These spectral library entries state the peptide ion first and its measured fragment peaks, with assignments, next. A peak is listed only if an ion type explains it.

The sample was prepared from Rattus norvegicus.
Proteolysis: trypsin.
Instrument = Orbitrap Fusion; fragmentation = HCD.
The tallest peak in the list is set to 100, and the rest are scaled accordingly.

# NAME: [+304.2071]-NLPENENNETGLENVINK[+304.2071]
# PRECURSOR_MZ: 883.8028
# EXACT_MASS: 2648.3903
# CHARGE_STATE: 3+
m/z | intensity | ion
--- | --- | ---
143.1179 | 5.0 | internal-GL-CO
171.1127 | 3.3 | internal-GL
186.1237 | 5.5 | internal-NV-CO
214.1186 | 4.8 | internal-NV
226.0822 | 9.4 | internal-EN-H2O
227.1026 | 3.4 | internal-PE
229.0932 | 3.7 | internal-NN
243.1339 | 3.0 | internal-LE
244.0927 | 14.8 | internal-EN
272.1605 | 3.7 | internal-TGL
305.2144 | 17.7 | tag ion
341.1458 | 3.3 | internal-PEN
343.1613 | 4.0 | internal-ENV
358.1359 | 3.1 | internal-NEN
419.2574 | 42.8 | b1
451.3199 | 37.9 | y1
470.1883 | 3.3 | internal-PENE
504.3464 | 18.9 | a2
532.3414 | 100.0 | b2
548.3363 | 7.8 | y2-NH3
565.3630 | 73.1 | y2
584.2311 | 3.2 | internal-PENEN
661.4205 | 5.0 | y3-NH3
678.4470 | 69.6 | y3
730.4424 | 3.2 | a4
758.4370 | 27.4 | b4
777.5151 | 9.0 | y4
872.4795 | 13.6 | b5
891.5577 | 11.3 | y5
1001.5218 | 16.4 | b6
1020.6001 | 7.2 | y6
1115.5649 | 9.0 | b7
1190.7048 | 3.6 | y8
1229.6082 | 4.3 | b8
1230.6102 | 4.4 | b8 iso1
1358.6499 | 5.9 | b9
ID confidence: 99%

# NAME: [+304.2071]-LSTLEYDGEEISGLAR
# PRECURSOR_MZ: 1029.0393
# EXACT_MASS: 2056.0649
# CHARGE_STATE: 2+
m/z | intensity | ion
--- | --- | ---
136.0759 | 9.0 | imm(Y)
158.0924 | 10.9 | y1-NH3
175.1190 | 43.6 | y1
246.1562 | 19.7 | y2
305.2144 | 69.3 | tag ion
390.3040 | 43.1 | a1
416.2616 | 10.8 | y4
418.2987 | 79.2 | b1
503.2937 | 12.7 | y5
505.3309 | 20.9 | b2
606.3787 | 24.0 | b3
616.3777 | 22.1 | y6
701.4543 | 9.9 | b4-H2O
719.4621 | 19.7 | b4
745.4199 | 9.4 | y7
848.5045 | 25.9 | b5
931.4841 | 100.0 | y9
1020.5346 | 14.0 | prec-NH3++
1046.5118 | 7.0 | y10
1126.5944 | 15.8 | b7
1127.5978 | 20.9 | b7 iso1
1209.5743 | 14.1 | y11
1210.5753 | 14.6 | y11 iso1
1338.6136 | 7.3 | y12
ID confidence: 99%

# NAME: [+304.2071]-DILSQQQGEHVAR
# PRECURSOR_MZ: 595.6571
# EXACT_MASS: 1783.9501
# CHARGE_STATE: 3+
m/z | intensity | ion
--- | --- | ---
175.1190 | 26.6 | y1
209.1397 | 5.6 | internal-HV-CO
216.0980 | 15.1 | internal-SQ
237.1347 | 5.4 | internal-HV
241.6454 | 10.9 | y4++
246.1561 | 24.3 | y2
257.1244 | 4.8 | internal-QQ
305.2145 | 12.1 | tag ion
324.1303 | 9.5 | internal-GEH
334.6772 | 4.0 | y6++
345.2244 | 14.1 | y3
389.7016 | 4.3 | y7-H2O++
390.1932 | 4.4 | y7-NH3++
420.2414 | 83.5 | b1
423.1990 | 5.9 | internal-GEHV
465.2568 | 3.6 | y4-NH3
482.2834 | 28.0 | y4
505.3307 | 13.5 | a2
517.7596 | 3.7 | y9-H2O++
533.3254 | 100.0 | b2
611.3254 | 6.6 | y5
618.4146 | 5.8 | a3
646.4094 | 49.5 | b3
668.3474 | 39.2 | y6
715.4310 | 15.6 | b4-H2O
733.4411 | 19.7 | b4
778.3953 | 5.3 | y7-H2O
779.3795 | 11.7 | y7-NH3
796.4058 | 21.3 | y7
843.4891 | 4.8 | b5-H2O
861.4993 | 6.4 | b5
907.4387 | 11.3 | y8-NH3
924.4648 | 13.6 | y8
1035.4984 | 4.2 | y9-NH3
1052.5220 | 3.9 | y9
1139.5547 | 7.5 | y10
ID confidence: 99%

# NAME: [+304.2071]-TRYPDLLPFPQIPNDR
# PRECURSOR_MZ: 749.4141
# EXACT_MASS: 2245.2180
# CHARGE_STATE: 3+
m/z | intensity | ion
--- | --- | ---
120.0808 | 13.9 | imm(F)
175.1190 | 63.3 | y1
281.6854 | 9.3 | b2++
305.2146 | 19.4 | tag ion
339.2027 | 20.6 | internal-PQI
420.2225 | 15.8 | y7++
469.2569 | 100.0 | b5++
484.2153 | 24.3 | y4-NH3
501.2418 | 41.4 | y4
525.7992 | 24.1 | b6++
582.3411 | 28.0 | b7++
614.3256 | 14.4 | y5
630.8672 | 18.6 | b8++
704.4030 | 15.3 | b9++
708.4008 | 10.6 | b3-NH3
742.3853 | 10.2 | y6
839.4373 | 57.3 | y7
920.4814 | 9.3 | b5-NH3
937.5065 | 21.0 | b5
986.5070 | 8.0 | y8
1050.5912 | 10.2 | b6
1083.5586 | 43.4 | y9
1135.6804 | 14.8 | a7
1163.6735 | 13.4 | b7
1309.7285 | 20.0 | y11
ID confidence: 99%

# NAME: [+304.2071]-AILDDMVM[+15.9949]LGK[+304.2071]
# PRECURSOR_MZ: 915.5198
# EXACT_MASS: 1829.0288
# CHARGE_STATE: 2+
m/z | intensity | ion
--- | --- | ---
305.2145 | 44.6 | tag ion
348.2567 | 36.6 | a1
376.2517 | 100.0 | b1
451.3201 | 44.7 | y1
461.3410 | 10.6 | a2
489.3357 | 63.2 | b2
508.3415 | 78.3 | y2
602.4197 | 23.9 | b3
621.4255 | 31.4 | y3
704.4627 | 42.3 | y4-CH4SO
717.4469 | 36.7 | b4
768.4600 | 10.5 | y4
803.5314 | 12.6 | y5-CH4SO
832.4736 | 65.8 | b5
883.5228 | 67.9 | prec-CH4SO++
934.5715 | 17.6 | y6-CH4SO
963.5139 | 41.8 | b6
1034.5850 | 18.5 | a7
1049.5979 | 14.1 | y7-CH4SO
1062.5824 | 39.6 | b7
1145.6196 | 21.7 | b8-CH4SO
1164.6250 | 10.9 | y8-CH4SO
1209.6163 | 6.2 | b8
1258.7045 | 7.4 | b9-CH4SO
1277.7092 | 12.2 | y9-CH4SO
1390.7944 | 6.1 | y10-CH4SO
ID confidence: 99%